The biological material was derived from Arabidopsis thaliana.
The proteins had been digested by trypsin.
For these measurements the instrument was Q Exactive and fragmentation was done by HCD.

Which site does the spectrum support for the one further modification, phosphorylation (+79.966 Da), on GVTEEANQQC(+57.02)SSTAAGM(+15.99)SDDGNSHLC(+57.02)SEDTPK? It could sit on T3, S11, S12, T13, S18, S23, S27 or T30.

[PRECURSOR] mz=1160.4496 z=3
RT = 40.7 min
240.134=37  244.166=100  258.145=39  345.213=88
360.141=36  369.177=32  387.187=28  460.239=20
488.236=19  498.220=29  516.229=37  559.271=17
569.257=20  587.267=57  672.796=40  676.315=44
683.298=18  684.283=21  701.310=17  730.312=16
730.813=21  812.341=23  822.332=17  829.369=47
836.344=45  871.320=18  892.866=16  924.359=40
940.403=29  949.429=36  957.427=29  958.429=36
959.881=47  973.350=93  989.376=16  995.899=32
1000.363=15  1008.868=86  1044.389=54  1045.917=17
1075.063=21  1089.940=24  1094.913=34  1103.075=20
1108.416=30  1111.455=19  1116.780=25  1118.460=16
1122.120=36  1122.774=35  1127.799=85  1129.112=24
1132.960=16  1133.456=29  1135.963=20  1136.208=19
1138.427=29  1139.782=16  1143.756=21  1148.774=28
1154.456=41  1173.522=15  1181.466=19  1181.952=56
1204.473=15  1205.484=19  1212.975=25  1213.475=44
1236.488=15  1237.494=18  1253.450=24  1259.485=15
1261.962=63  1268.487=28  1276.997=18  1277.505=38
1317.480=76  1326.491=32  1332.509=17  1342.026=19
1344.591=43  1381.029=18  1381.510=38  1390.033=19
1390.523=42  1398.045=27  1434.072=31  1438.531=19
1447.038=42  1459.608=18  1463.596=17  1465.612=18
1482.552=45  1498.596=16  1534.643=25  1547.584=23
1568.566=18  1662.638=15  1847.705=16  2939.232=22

y17++ at 973.350, y18++ at 1008.868 and y19++ at 1044.389 can be matched with the modification on S18, but not with it on T13. Take y12++ at 672.796, y12 at 1344.591 and y13 at 1459.608: this evidence fits S18 and not S23. The assignment to S18 agrees with y17++ at 973.350, y18++ at 1008.868 and y19++ at 1044.389, while the assignment to S12 does not. The position is S18, as in GVTEEANQQC(+57.02)SSTAAGM(+15.99)S(+79.97)DDGNSHLC(+57.02)SEDTPK.

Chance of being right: 99%
Assignments: 240.134: b3-H2O, 244.166: y2, 258.145: b3, 345.213: y3, 360.141: internal-TEE, 369.177: b4-H2O, 387.187: b4, 460.239: y4, 488.236: a5, 498.220: b5-H2O, 516.229: b5, 559.271: a6, 569.257: b6-H2O, 587.267: b6, 672.796: y12++, 676.315: y6, 683.298: b7-H2O, 684.283: b7-NH3, 701.310: b7, 730.312: y13++, 730.813: y13++ M+1, 812.341: b8-NH3, 822.332: y15-H3PO4++, 829.369: b8, 836.344: y7, 871.320: y15++, 924.359: y17-H3PO4++, 940.403: b9-NH3, 949.429: y8, 957.427: b9, 959.881: y18-H3PO4++, 973.350: y17++, 1000.363: y18-NH3++, 1008.868: y18++, 1044.389: y19++, 1045.917: y20-H3PO4++, 1094.913: y20++, 1108.416: y30+++, 1127.799: prec-H3PO4+++, 1132.960: y22-H3PO4++, 1133.456: y22-H3PO4++ M+1, 1138.427: y21++, 1173.522: y10, 1181.952: y22++, 1212.975: y23-H3PO4++, 1213.475: y23-H3PO4++ M+1, 1253.450: y23-NH3++, 1261.962: y23++, 1276.997: y24-H3PO4++, 1277.505: y24-H3PO4++ M+1, 1317.480: y24-NH3++, 1344.591: y12, 1381.510: y25-NH3++, 1398.045: y26-H3PO4++, 1438.531: y26-NH3++, 1447.038: y26++, 1459.608: y13, 1463.596: b14, 1482.552: y27++, 1534.643: b15, 1847.705: y17-H3PO4